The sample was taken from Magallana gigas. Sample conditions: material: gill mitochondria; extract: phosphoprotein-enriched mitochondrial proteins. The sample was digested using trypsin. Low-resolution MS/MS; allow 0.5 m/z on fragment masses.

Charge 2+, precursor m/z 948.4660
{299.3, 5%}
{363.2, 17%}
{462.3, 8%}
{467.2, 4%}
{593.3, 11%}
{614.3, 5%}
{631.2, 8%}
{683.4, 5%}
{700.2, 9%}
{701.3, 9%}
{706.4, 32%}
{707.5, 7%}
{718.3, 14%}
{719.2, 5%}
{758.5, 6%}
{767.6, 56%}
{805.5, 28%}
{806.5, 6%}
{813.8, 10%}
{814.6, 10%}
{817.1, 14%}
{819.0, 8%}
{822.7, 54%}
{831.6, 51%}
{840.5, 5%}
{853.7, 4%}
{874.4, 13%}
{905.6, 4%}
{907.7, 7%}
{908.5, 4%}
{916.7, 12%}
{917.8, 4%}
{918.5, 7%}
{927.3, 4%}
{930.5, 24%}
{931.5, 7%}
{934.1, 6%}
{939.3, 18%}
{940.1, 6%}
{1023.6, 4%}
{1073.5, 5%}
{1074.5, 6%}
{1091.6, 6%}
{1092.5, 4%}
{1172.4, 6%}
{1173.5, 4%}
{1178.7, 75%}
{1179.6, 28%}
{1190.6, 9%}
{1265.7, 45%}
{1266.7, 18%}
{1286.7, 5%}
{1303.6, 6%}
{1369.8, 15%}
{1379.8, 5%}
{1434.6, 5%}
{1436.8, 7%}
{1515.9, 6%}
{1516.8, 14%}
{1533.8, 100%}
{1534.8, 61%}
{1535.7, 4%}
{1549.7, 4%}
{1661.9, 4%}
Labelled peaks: 1533.8 is y14, 1178.7 is y10, 1534.8 is y14 13C, 767.6 is y14^2, 822.7 is y15-H2O^2, 831.6 is y15^2, 1265.7 is y11, 706.4 is y6, 805.5 is y7, 1179.6 is y10 13C, 939.3 is parent-H2O^2, 1266.7 is y11 13C, 363.2 is b3, 1516.8 is y14-NH3, 718.3 is b7, 593.3 is y5, 1190.6 is b11, 701.3 is b7-NH3, 700.2 is b7-H2O, 631.2 is b6, 462.3 is y4, 707.5 is y6 13C, 1436.8 is y13, 918.5 is y8, 1303.6 is b12, 1515.9 is y14-H2O, 1074.5 is b10-NH3, 758.5 is y14-H2O^2, 806.5 is y7 13C, 1091.6 is b10, 1434.6 is b13, 1379.8 is y12, 614.3 is b6-NH3, 719.2 is b7 13C, 1073.5 is b10-H2O, 1286.7 is b12-NH3, 1092.5 is b10 13C, 1661.9 is y15, 1549.7 is b14
Candidate peptides:
1. SM[Oxidation]QPGNSPYIVLMDSLK (confidence 99%)
Mods: oxidation on M2
Elemental formula: C82H134N20O27S2
Precursor error: +0.3 ppm
Matched intensity: 80%
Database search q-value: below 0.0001
Residues whose order the peaks leave open: S1-M2, P8-Y9, S15-K17